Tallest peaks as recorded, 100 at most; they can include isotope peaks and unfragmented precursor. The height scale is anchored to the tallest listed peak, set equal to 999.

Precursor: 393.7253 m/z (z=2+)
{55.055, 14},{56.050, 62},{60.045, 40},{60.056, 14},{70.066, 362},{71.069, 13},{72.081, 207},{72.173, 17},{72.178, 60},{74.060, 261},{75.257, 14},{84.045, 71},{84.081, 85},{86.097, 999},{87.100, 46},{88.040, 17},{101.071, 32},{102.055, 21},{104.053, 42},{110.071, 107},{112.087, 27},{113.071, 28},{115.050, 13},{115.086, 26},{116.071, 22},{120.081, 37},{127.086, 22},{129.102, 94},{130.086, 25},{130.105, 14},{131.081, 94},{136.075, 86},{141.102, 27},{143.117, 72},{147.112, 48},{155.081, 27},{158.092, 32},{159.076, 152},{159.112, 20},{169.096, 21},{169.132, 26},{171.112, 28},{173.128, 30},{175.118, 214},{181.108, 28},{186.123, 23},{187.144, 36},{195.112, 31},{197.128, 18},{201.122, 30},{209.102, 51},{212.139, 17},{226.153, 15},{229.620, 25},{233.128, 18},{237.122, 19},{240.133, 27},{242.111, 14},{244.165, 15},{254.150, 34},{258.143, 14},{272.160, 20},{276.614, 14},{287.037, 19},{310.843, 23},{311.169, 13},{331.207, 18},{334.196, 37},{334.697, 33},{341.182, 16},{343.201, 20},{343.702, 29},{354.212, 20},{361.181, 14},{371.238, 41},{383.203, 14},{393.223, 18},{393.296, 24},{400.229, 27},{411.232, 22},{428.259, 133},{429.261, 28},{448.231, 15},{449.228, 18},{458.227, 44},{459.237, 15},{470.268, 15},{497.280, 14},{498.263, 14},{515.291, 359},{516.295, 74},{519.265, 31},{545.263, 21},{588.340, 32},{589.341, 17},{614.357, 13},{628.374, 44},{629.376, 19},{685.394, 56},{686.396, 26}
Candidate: TGLSGPVR
Conf.: 0.99
Modifications: none
Formula: C33H59N11O11
Monoisotopic mass: 785.4396 Da
Error: -4.5 ppm
Backbone bonds with an ion: 6 of 7
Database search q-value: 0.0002
Observed mass: 785.436 Da
Residues whose order the peaks leave open: P6-V7
What each peak is: imm(S) (60.045), imm(P) (70.066), imm(P) 13C (71.069), imm(V) (72.081), a1 (74.060), imm(L/I) (86.097), imm(L/I) 13C (87.100), imm(R-NH3) (112.087), int GP-CO (127.086), a2 (131.081), int GL-CO (143.117), int GP (155.081), y1-NH3 (158.092), b2 (159.076), int PV-CO (169.132), int GL (171.112), int LS-CO (173.128), y1 (175.118), int PV (197.128), int LS (201.122), int GLS-H2O (240.133), int SGP (242.111), a3 (244.165), b3-H2O (254.150), int GLS (258.143), b3 (272.160), y7-H2O++ (334.196), y7-H2O++ 13C (334.697), b4-H2O (341.182), y7++ (343.201), y3-NH3 (354.212), y3 (371.238), y4-NH3 (411.232), y4 (428.259), y4 13C (429.261), y5-H2O (497.280), y5-NH3 (498.263), y5 (515.291), y5 13C (516.295), y6 (628.374), y6 13C (629.376), y7 (685.394), y7 13C (686.396)

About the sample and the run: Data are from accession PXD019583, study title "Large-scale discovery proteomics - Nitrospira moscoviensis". The sample derives from Nitrospira moscoviensis. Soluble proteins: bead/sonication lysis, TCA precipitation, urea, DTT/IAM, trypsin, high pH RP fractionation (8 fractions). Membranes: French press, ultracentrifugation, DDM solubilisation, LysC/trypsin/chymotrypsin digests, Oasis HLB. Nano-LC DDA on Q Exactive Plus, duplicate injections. The sample: run type: fraction series; strain: M-1; genome: NZ_CP011801.1; material: cells; medium: NOB mineral salts medium with nitrite; setting: membrane bioreactor, steady state; extract: soluble protein fraction, high pH reversed-phase fractionated; fraction: high pH fraction 3. Protease used: trypsin.